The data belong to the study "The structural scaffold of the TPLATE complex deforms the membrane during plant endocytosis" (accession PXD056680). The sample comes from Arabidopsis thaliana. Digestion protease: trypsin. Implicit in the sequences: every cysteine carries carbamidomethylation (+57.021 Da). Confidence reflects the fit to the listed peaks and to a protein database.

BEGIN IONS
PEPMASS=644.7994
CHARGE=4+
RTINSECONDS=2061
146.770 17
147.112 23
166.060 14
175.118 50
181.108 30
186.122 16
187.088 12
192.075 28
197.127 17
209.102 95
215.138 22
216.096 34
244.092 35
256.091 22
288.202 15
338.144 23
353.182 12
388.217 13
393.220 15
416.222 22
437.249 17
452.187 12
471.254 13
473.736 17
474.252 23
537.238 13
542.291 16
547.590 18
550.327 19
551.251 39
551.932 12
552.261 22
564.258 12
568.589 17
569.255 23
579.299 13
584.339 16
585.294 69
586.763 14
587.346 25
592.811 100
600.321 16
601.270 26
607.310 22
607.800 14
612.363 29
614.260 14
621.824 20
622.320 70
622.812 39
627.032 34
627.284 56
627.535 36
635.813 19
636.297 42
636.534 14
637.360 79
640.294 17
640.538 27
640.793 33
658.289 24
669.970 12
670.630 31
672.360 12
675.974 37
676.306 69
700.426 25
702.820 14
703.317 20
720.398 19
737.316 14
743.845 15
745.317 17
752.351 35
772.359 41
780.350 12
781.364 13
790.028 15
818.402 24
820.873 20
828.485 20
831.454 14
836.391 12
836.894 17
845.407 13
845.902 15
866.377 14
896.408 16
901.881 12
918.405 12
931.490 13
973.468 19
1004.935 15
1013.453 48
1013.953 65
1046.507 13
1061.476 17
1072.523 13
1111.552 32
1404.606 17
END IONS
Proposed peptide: AHENVPNSSHVDVEDDGHSIYVR
Estimated confidence: secure
PTMs: none
Matched intensity: 45%
Bond coverage: 15 of 22
Stretches of unproven order: P6-S9, D12-D15, Y21-V22
Assigned peaks:
  175.118 y1
  437.249 y3
  550.327 y4
  637.360 y5
  831.454 y7
  416.222 y7++
  473.736 y8++
  1404.606 y12
  702.820 y12++
  752.351 y13++
  820.873 y14++
  547.590 y14+++
  1013.453 y18++
  675.974 y18+++
  790.028 y21+++
  627.032 y22++++
  209.102 b2
  338.144 b3
  452.187 b4
  551.251 b5
  537.238 b10++
  901.881 b17++
  586.763 y10-H2O++
  636.297 y11-H2O++
  743.845 y13-NH3++
  745.317 b7-NH3
  918.405 b9-H2O
  1004.935 b19-H2O++
  1061.476 b20-H2O++
  181.108 a2
  640.294 p-H2O++++
  640.538 p-NH3++++
  627.284 y22++++ 13C
  627.535 y22++++ 13C2
  640.793 p-NH3++++ 13C
  676.306 y18+++ 13C
  703.317 y12++ 13C
  1013.953 y18++ 13C